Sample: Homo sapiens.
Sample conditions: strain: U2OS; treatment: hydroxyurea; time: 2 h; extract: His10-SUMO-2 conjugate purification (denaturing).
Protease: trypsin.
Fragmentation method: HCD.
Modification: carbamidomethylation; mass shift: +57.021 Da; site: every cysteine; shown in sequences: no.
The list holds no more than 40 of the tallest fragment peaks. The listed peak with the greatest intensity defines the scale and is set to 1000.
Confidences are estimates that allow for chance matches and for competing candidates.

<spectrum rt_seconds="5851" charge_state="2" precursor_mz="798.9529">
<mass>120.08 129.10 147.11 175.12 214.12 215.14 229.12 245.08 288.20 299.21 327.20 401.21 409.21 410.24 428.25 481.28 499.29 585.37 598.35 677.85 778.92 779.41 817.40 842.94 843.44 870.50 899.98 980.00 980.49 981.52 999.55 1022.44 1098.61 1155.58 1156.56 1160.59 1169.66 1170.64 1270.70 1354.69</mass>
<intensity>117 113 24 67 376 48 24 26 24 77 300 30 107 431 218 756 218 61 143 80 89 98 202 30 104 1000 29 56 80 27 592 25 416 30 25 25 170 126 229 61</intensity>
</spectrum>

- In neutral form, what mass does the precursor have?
  M = (m/z − 1.00728) × 2 = 1595.891 Da.

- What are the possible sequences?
  [+43.0058]-GIITAVEPSTPTVLR
Match probability: 99%

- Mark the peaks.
  175.12 y_1 +R
288.20 y_2 +L
585.37 y_5 +PTV
870.50 y_8 +PST
999.55 y_9 +E
1098.61 y_10 +V
1270.70 y_12 +TA
214.12 b_2 +[+43.0058]-GI
327.20 b_3 +I
428.25 b_4 +T
499.29 b_5 +A
598.35 b_6 +V
410.24 b_4-H2O
481.28 b_5-H2O
299.21 a_3
215.14 internal IT
229.12 internal VE
401.21 internal TAVE

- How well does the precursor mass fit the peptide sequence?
  Since the calculated m/z is 798.9514, the error works out to +1.9 ppm.